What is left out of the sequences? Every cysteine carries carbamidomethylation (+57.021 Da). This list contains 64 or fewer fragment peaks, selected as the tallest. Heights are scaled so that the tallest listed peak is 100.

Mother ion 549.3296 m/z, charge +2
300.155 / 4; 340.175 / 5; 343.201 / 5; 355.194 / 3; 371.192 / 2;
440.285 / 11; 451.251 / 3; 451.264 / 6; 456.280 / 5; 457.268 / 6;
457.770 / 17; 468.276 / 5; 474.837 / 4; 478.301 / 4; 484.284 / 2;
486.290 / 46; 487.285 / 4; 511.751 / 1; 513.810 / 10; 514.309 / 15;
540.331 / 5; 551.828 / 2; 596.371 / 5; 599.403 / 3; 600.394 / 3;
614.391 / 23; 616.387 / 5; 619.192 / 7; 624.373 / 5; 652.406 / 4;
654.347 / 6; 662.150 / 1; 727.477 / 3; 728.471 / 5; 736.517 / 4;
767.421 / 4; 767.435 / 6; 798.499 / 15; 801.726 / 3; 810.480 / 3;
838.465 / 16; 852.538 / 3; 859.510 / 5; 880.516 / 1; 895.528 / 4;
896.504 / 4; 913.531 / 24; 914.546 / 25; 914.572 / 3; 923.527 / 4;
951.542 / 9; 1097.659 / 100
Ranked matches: {"ALDALKPELK": 0.99}
PTMs: none
Theoretical neutral mass: 1096.6492 Da
Backbone bonds with an ion: 8 of 9
Precursor neutral mass: 1096.645 Da
Stretches of unproven order: P7-E8
Identified fragments:
| m/z | ion |
|---|---|
| 486.29 | y4+ |
| 614.39 | y5+ |
| 727.48 | y6+ |
| 798.50 | y7+ |
| 913.53 | y8+ |
| 457.27 | y8++ |
| 513.81 | y9++ |
| 300.16 | b3+ |
| 371.19 | b4+ |
| 484.28 | b5+ |
| 838.47 | b8+ |
| 951.54 | b9+ |
| 468.28 | y4-H2O+ |
| 596.37 | y5-H2O+ |
| 895.53 | y8-H2O+ |
| 896.50 | y8-NH3+ |
| 456.28 | a5+ |
| 540.33 | p-H2O++ |
| 1097.66 | p+ |
| 355.19 | int KPE |

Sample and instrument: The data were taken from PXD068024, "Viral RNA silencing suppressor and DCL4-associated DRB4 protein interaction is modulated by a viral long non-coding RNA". This sample is of Nicotiana benthamiana origin. The sample: material: leaf; treatment: TurboID-EYFP-p14 (bait); extract: streptavidin enrichment of biotinylated proteins; dose: 200 µM biotin; time: 40 h post-infiltration plus 6 h biotin; method: timsTOF Pro 2, DDA. The sample was digested using trypsin.